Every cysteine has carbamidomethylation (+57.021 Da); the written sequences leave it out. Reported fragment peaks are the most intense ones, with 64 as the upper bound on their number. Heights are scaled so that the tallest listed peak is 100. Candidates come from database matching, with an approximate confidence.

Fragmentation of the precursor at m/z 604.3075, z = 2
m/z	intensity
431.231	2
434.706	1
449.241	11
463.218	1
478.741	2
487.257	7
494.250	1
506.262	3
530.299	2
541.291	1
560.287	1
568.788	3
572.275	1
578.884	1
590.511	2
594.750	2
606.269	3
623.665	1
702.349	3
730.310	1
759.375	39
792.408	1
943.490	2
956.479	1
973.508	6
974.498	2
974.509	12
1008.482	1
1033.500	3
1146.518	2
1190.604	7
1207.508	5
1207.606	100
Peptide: AYK[+86.0368]GGDQQVR
Match probability: 90%
Calculated monoisotopic mass: 1206.5993 Da | Mass error: +0.9 ppm | Bonds covered: 6 of 9 | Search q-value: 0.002
Annotated peaks: 1207.606 = p; 759.375 = y7; 449.241 = b3; 487.257 = y8^2; 973.508 = y8; 506.262 = b4; 702.349 = y6; 568.788 = y9^2; 1033.500 = b9; 431.231 = b3-H2O; 478.741 = y8-NH3^2; 530.299 = y4; 956.479 = y8-NH3

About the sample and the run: The sample originates from Mus musculus. The sample: material: kidney. The protein sample was treated with trypsin for digestion. These spectra were measured on timsTOF Pro. Note that fragments of known charge are reported as if singly charged.